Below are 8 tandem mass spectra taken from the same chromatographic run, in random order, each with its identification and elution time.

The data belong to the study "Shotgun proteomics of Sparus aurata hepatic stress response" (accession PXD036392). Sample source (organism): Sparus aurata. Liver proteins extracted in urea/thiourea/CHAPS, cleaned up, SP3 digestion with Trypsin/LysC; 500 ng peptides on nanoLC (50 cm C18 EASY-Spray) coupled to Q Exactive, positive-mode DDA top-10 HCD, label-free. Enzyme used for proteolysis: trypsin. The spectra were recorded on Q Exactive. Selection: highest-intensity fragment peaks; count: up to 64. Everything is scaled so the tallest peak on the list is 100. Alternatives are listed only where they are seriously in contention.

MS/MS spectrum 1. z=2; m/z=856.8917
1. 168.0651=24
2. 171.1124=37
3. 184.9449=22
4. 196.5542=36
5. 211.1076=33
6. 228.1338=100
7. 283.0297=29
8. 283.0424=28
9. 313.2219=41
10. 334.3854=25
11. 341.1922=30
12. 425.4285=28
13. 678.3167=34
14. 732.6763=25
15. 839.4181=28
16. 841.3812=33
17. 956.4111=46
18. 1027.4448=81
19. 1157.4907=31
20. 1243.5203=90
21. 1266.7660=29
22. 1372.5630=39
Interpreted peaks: 171.11 is b2, 228.13 is b3, 341.19 is y3, 678.32 is y6, 841.38 is y7, 956.41 is y8, 1027.44 is y9, 1243.52 is y11
Peptide candidates: {"LGGLESEADYSYSGHK": "99%"}
Elution time: 48.9 minutes

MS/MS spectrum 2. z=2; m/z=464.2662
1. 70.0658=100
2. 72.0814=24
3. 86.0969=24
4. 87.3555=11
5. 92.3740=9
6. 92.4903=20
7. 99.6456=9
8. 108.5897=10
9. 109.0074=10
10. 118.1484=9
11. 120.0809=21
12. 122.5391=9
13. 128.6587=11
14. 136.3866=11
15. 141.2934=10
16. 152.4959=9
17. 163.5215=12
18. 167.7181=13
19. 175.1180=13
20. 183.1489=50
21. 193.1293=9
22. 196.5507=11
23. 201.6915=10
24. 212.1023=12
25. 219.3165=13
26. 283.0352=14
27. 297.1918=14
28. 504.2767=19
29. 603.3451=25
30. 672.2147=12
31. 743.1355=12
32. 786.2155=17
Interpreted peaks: 70.07 is imm. P, 72.08 is imm. V, 86.10 is imm. L/I, 175.12 is y1, 212.10 is b3, 504.28 is y4, 603.35 is y5
Peptide candidates: {"GGPIVDLTR": "99%"}
Elution time: 55.8 minutes

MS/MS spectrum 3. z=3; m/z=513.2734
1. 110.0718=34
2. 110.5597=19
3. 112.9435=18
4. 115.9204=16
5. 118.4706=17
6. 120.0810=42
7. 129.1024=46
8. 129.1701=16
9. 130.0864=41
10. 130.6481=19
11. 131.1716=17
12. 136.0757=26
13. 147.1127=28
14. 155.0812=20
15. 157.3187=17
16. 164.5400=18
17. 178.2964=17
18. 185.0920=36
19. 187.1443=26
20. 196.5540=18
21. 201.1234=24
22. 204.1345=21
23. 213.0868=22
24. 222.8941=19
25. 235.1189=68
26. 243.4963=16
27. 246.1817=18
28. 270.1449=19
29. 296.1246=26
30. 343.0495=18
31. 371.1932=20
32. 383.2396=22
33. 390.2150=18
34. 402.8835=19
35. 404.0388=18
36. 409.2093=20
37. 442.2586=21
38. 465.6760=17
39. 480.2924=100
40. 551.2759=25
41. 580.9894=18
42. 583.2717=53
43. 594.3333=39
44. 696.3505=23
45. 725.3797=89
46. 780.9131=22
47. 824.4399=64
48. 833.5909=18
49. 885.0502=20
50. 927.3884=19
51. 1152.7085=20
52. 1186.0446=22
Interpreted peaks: 110.07 is imm. H, 129.10 is y1-H2O, 130.09 is y1-NH3, 147.11 is y1, 185.09 is a2, 201.12 is LS internal, 213.09 is b2, 235.12 is PH internal, 246.18 is y2, 296.12 is b3-H2O, 383.24 is y3, 409.21 is b4-H2O, 480.29 is y4, 583.27 is b6-H2O, 594.33 is y5, 696.35 is b13²⁺, 725.38 is y6, 824.44 is y7
Peptide candidates: {"DPTLSSIVMNPHVK": "99%"}
Elution time: 80.0 minutes

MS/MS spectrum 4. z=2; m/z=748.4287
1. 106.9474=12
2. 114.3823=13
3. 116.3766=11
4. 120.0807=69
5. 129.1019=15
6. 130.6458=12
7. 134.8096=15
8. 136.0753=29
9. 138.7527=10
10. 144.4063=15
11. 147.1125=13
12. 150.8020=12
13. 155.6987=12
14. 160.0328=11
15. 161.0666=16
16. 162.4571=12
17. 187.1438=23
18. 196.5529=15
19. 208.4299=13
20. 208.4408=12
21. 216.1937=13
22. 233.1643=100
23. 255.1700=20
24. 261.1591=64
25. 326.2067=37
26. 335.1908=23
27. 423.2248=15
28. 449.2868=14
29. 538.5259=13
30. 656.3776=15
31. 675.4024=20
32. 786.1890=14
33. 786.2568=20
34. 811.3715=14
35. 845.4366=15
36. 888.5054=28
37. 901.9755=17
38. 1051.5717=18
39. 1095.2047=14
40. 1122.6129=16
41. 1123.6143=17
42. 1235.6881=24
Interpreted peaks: 120.08 is imm. F, 129.10 is y1-H2O, 136.08 is imm. Y, 147.11 is y1, 233.16 is a2, 261.16 is b2, 335.19 is y3, 675.40 is y6, 888.51 is y8, 1051.57 is y9, 1122.61 is y10, 1123.61 is y10 isotope, 1235.69 is y11
Peptide candidates: {"FLIAYNVNLISTK": "99%"}
Elution time: 122.3 minutes

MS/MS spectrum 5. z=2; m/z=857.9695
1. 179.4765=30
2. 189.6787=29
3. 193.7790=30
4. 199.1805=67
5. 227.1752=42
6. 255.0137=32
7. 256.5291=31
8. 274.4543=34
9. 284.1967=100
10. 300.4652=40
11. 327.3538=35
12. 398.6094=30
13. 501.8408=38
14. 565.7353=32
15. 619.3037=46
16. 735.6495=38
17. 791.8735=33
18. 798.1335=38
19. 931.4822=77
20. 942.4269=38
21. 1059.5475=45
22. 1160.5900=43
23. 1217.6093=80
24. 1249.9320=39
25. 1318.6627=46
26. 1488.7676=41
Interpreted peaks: 199.18 is a2, 227.18 is b2, 284.20 is b3, 619.30 is y5, 931.48 is y8, 1059.55 is y9, 1160.59 is y10, 1217.61 is y11, 1318.66 is y12, 1488.77 is y14
Peptide candidates: {"LIGLTGTQAQIEEVSR": "99%"}
Elution time: 90.2 minutes

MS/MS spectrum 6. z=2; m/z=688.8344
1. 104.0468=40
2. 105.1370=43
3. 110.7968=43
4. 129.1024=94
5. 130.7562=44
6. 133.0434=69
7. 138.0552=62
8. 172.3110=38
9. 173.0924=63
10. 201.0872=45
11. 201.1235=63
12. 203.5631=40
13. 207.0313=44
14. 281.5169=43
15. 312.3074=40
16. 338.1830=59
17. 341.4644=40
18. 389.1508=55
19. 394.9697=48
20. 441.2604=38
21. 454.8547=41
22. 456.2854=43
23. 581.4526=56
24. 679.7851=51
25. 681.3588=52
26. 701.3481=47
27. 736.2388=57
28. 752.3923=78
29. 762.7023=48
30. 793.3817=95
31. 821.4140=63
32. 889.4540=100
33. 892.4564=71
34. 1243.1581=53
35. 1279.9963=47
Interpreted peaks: 133.04 is imm. C(cam), 201.12 is a2, 338.18 is y2, 389.15 is b3, 681.36 is y5, 752.39 is y6, 889.45 is y7
Peptide candidates: {"DLC[Carbamidomethyl]VHAITEYR": "99%"}
Elution time: 63.5 minutes

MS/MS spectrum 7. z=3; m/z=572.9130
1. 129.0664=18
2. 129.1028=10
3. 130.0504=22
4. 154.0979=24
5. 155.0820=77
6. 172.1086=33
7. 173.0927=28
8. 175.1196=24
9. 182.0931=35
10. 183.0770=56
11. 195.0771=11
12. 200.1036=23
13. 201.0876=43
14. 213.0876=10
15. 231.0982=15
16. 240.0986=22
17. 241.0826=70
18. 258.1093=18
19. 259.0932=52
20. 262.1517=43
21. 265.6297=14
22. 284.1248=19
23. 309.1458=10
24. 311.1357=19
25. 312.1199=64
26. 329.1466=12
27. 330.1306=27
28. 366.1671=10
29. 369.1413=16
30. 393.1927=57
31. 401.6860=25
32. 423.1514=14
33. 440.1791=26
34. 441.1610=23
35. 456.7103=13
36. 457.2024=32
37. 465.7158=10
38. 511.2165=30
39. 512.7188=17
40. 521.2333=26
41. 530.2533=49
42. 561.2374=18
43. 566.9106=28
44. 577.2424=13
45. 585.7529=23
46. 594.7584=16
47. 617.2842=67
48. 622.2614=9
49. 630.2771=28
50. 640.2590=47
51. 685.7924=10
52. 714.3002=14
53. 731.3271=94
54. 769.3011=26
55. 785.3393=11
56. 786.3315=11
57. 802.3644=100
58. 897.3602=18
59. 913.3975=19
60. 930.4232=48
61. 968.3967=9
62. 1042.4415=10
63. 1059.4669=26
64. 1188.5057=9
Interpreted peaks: 172.11 is a2, 173.09 is AE-CO internal, 175.12 is y1, 182.09 is b2-H2O, 183.08 is b2-NH3, 200.10 is b2, 201.09 is AE internal, 231.10 is EE-CO internal, 240.10 is EQ-H2O internal, 241.08 is EE-H2O internal, 258.11 is EQ internal, 259.09 is EE internal, 262.15 is y2, 265.63 is y4²⁺, 309.15 is y5²⁺, 311.14 is b3-H2O, 312.12 is b3-NH3, 329.15 is b3, 330.13 is AEE internal, 366.17 is y6²⁺, 393.19 is y3, 401.69 is y7²⁺, 440.18 is b4-H2O, 441.16 is b4-NH3, 456.71 is y8-H2O²⁺, 457.20 is y8-NH3²⁺, 465.72 is y8²⁺, 511.22 is b5-H2O, 521.23 is y9-H2O²⁺, 530.25 is y4, 566.91 is precursor-H2O³⁺, 585.75 is y10-H2O²⁺, 594.76 is y10²⁺, 617.28 is y5, 630.28 is y11²⁺, 640.26 is b6-H2O, 685.79 is y12-H2O²⁺, 714.30 is y6-NH3, 731.33 is y6, 769.30 is b7-H2O, 785.34 is y7-NH3, 786.33 is y14-NH3²⁺, 802.36 is y7, 897.36 is b8-H2O, 913.40 is y8-NH3, 930.42 is y8, 968.40 is b9-H2O, 1042.44 is y9-NH3, 1059.47 is y9, 1188.51 is y10
Peptide candidates: {"QAEEAEEQANSHMSR": "99%"}
Elution time: 20.2 minutes

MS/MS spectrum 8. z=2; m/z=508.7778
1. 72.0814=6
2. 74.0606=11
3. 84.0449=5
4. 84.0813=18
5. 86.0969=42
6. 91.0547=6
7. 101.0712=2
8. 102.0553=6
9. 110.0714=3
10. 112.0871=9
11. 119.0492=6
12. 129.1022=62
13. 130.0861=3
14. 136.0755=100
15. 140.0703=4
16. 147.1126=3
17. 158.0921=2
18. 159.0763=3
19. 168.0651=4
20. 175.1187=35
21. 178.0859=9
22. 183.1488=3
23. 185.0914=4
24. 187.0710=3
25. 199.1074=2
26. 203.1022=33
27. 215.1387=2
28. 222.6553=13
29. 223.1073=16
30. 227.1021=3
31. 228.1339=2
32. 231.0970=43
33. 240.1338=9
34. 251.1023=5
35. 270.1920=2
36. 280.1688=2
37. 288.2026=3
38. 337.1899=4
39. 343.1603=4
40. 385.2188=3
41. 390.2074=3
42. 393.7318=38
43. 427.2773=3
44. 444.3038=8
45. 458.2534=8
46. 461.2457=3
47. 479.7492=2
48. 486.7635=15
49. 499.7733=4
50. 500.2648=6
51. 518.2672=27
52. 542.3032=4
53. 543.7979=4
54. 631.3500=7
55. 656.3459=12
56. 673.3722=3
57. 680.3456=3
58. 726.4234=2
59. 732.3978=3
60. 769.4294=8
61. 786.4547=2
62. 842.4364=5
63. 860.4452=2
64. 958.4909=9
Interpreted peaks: 74.06 is a1, 84.04 is imm. E-H2O, 86.10 is imm. L/I, 102.06 is imm. E, 112.09 is imm. R-NH3, 158.09 is y1-NH3, 175.12 is y1, 203.10 is a2, 228.13 is IN internal, 231.10 is b2, 270.19 is LR internal, 280.17 is y4²⁺, 337.19 is y5²⁺, 343.16 is IND internal, 385.22 is y6-NH3²⁺, 393.73 is y6²⁺, 427.28 is y3-NH3, 444.30 is y3, 458.25 is y7²⁺, 499.77 is precursor-H2O²⁺, 500.26 is precursor-NH3²⁺, 542.30 is y4-NH3, 656.35 is y5-NH3, 673.37 is y5, 769.43 is y6-NH3, 786.45 is y6, 842.44 is b7
Peptide candidates: {"TEINDLRR": "95%", "TEINDRLR": "5%"}
Likely co-fragmented peptide: YSGEKPETLGANTR, charge 3, m/z 508.26; its peaks: 251.10 is b2, 390.21 is y3, 461.25 is y4, 518.27 is y5, 631.35 is y6, 732.40 is y7, 958.49 is y9
Elution time: 21.9 minutes